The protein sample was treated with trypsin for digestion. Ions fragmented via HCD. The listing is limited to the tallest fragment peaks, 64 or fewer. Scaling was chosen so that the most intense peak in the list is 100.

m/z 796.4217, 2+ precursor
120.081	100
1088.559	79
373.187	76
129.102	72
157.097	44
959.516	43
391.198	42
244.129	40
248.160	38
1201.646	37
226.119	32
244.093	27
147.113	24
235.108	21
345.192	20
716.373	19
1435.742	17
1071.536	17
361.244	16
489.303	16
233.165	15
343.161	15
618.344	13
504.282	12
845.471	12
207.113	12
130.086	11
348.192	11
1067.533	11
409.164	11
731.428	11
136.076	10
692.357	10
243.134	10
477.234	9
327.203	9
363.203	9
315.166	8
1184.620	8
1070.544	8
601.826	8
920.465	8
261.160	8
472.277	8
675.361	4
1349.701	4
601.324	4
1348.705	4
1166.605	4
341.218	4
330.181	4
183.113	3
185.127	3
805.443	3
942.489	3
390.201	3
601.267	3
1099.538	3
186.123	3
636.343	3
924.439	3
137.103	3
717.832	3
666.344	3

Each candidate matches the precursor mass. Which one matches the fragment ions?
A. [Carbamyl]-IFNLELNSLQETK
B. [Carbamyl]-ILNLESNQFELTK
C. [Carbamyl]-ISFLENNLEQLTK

Answer: C ([Carbamyl]-ISFLENNLEQLTK). Matches among the b and y ions: 5 for A, 5 for B and 17 for C.

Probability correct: 99%
Ions assigned:
imm. F 120.081
a1 129.102
y1-NH3 130.086
y1 147.113
b1 157.097
int SF-CO 207.113
b2-H2O 226.119
int FL-CO 233.165
int SF 235.108
int LE 243.134
int EN 244.093
b2 244.129
y2 248.160
int FL 261.160
int SFL-H2O 330.181
int SFL 348.192
y3 361.244
a3 363.203
b3-H2O 373.187
int FLE 390.201
b3 391.198
y4-NH3 472.277
int SFLE 477.234
y4 489.303
b4 504.282
y10++ 601.324
y5 618.344
y11-NH3++ 666.344
y6 731.428
y7 845.471
y8-NH3 942.489
y8 959.516
y9-H2O 1070.544
y9-NH3 1071.536
y9 1088.559
y10-NH3 1184.620
y10 1201.646
y11 1348.705
y11 isotope 1349.701
y12 1435.742